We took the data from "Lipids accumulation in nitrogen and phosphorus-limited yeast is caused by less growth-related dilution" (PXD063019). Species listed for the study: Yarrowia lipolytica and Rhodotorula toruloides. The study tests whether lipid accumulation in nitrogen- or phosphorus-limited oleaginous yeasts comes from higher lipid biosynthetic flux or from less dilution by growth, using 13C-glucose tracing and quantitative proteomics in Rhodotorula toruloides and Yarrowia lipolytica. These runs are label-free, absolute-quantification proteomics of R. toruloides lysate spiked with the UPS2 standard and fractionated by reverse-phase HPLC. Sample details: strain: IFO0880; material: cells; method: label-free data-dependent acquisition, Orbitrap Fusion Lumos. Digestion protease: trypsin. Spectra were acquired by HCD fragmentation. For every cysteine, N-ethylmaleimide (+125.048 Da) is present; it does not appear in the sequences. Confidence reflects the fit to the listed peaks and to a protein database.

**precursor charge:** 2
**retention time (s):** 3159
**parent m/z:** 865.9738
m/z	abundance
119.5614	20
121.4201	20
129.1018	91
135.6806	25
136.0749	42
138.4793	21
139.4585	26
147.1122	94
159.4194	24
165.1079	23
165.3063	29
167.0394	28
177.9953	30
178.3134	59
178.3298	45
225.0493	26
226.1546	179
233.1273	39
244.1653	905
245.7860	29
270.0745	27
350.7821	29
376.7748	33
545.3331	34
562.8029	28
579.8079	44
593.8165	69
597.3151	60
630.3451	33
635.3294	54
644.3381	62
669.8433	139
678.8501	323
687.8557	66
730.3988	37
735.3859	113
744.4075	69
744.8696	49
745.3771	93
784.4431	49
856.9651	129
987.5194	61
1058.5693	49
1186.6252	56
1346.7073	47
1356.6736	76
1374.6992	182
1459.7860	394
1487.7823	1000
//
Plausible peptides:
1) YPTLNRLEAQTSIPK: confident
Monoisotopic mass: 1729.9363 Da | Intensity explained: 81% | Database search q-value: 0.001 | Observed mass: 1729.933 Da
Peak assignments:
- b13, 1487.7823
- y2, 244.1653
- a13, 1459.7860
- b12-H2O^2, 678.8501
- b12, 1374.6992
- y2-H2O, 226.1546
- parent-H2O^2, 856.9651
- b13-H2O^2, 735.3859
- y1, 147.1122
- y1-H2O, 129.1018
- b12-H2O, 1356.6736
- b10^2, 593.8165
- b13^2, 744.4075
- b12^2, 687.8557
- b11^2, 644.3381
- b8, 987.5194
- b10, 1186.6252
- b11-H2O^2, 635.3294
- y14^2, 784.4431
- b9, 1058.5693
- a12, 1346.7073
- immonium Y, 136.0749
- a2, 233.1273
- y5, 545.3331